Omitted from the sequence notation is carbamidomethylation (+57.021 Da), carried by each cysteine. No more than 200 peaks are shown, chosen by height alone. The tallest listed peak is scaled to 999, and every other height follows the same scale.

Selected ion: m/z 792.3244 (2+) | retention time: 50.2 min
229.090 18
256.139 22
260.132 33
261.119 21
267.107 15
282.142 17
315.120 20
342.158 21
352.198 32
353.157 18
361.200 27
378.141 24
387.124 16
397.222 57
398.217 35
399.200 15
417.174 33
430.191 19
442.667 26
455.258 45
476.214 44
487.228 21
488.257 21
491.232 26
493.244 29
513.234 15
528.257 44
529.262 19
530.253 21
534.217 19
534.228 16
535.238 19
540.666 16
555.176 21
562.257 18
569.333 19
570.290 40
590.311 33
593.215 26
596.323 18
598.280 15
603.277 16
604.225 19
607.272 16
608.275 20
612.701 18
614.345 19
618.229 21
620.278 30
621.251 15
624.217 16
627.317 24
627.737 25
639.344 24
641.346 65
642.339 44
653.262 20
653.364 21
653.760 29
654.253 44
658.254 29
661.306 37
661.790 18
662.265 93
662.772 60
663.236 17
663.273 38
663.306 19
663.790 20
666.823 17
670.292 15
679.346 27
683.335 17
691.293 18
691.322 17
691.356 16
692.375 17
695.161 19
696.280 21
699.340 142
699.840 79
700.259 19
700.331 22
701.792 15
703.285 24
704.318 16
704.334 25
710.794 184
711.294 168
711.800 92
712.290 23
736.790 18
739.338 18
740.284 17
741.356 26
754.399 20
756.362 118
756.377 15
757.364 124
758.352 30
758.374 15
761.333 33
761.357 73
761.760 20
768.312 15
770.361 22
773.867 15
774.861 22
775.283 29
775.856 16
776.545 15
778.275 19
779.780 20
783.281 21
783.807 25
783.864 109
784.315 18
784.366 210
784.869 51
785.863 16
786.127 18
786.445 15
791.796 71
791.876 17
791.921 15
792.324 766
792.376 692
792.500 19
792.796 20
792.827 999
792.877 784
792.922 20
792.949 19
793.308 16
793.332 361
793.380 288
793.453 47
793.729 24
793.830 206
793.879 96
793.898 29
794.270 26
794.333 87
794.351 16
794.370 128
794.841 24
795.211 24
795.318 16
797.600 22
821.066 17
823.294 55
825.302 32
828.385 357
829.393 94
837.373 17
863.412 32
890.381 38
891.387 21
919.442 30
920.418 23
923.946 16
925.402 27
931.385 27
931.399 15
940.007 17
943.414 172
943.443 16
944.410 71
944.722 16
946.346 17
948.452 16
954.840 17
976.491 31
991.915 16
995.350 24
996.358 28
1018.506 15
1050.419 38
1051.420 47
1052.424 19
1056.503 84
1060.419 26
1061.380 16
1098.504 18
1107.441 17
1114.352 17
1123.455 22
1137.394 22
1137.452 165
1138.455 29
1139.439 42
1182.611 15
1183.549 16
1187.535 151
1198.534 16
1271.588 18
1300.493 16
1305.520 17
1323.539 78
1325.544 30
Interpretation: YPWSCEGDIWDR
Confidence: confident
Next best: none
Calculated mass: 1582.6511 Da
Precursor error: -10.6 ppm
Explained intensity: 20%
Neutral mass: 1582.634 Da
Cleavage: one end was not made by the enzyme
Residues whose order the peaks leave open: W10-R12
Identified fragments:
261.119	b2
476.214	y3
534.228	b4
653.262	y10-H2O(2+)
653.760	y10-NH3(2+)
662.265	y10(2+)
662.772	y10(2+) 13C
663.273	y10(2+) 13C2
701.792	y11-H2O(2+)
704.334	y5
710.794	y11(2+)
711.294	y11(2+) 13C
711.800	y11(2+) 13C2
761.357	y6
783.807	precursor-NH3(2+)
784.315	precursor-NH3(2+) 13C
792.324	precursor(2+)
823.294	b6
890.381	y7
891.387	y7 13C
995.350	b8
996.358	b8 13C
1050.419	y8
1051.420	y8 13C
1052.424	y8 13C2
1137.452	y9
1138.455	y9 13C
1305.520	y10-H2O
1323.539	y10

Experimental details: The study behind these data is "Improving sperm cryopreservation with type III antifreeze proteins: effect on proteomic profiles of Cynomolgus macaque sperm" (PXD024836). Sample conditions: organism: Macaca fascicularis; material: sperm. Protein cleavage by trypsin. Run on timsTOF Pro.